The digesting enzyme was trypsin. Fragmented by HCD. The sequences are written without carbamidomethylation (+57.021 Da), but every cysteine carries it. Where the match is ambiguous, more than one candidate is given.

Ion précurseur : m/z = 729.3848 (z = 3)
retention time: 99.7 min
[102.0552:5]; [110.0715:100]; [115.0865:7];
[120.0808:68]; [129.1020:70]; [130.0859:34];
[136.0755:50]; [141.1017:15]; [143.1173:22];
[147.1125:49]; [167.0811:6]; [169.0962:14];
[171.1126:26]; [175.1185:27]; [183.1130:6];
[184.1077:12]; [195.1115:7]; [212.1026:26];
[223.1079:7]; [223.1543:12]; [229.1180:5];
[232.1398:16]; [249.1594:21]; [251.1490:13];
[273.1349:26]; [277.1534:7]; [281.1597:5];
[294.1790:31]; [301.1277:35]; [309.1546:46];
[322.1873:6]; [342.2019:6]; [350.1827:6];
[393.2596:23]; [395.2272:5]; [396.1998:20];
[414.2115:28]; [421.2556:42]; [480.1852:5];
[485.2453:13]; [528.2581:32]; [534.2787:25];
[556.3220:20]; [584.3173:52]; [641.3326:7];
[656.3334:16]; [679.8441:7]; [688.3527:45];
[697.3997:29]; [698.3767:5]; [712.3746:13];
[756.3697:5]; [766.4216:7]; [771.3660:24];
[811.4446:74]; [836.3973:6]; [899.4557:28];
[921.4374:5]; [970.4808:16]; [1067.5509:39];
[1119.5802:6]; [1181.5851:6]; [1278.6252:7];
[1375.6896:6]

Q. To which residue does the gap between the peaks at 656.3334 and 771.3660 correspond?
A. The spacing comes out at 115.0326. That corresponds to aspartate (D), residue mass 115.0269.

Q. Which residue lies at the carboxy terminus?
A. Lysine, symbol K.

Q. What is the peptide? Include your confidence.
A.
1) VAIHYINPPNPAKDNFTFK (0.99)

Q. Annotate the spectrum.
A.
110.0715: Imm-H
811.4446: b7
129.1020: y1-H2O
120.0808: Imm-F
584.3173: b5
136.0755: Imm-Y
147.1125: y1
309.1546: internal NPP
688.3527: y12++
421.2556: b4
1067.5509: y9
301.1277: internal HY
130.0859: y1-NH3
528.2581: internal HYIN
294.1790: y2
697.3997: b6
414.2115: internal IHY
899.4557: y7
273.1349: internal HY-CO
212.1026: internal NP
171.1126: b2
534.2787: y9++
771.3660: y6
393.2596: a4
143.1173: a2
556.3220: a5
656.3334: y5
970.4808: y8
141.1017: internal PA-CO
169.0962: internal PA
485.2453: internal AIHY
251.1490: internal IH
223.1543: internal IH-CO
184.1077: internal NP-CO
277.1534: y2-NH3
679.8441: y12-NH3++
195.1115: internal PP
1278.6252: y11
1375.6896: y12
1119.5802: b10
322.1873: internal AIH
1181.5851: y10
395.2272: y3

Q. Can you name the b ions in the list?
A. b2, b4, b5, b6, b7 and b10.

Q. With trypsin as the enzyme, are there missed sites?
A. Cleavage did not occur after K13; the total is 1.

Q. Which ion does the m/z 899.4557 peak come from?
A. The signal at m/z 899.4557 corresponds to y7, namely the last 7 residues (KDNFTFK), charge 1+.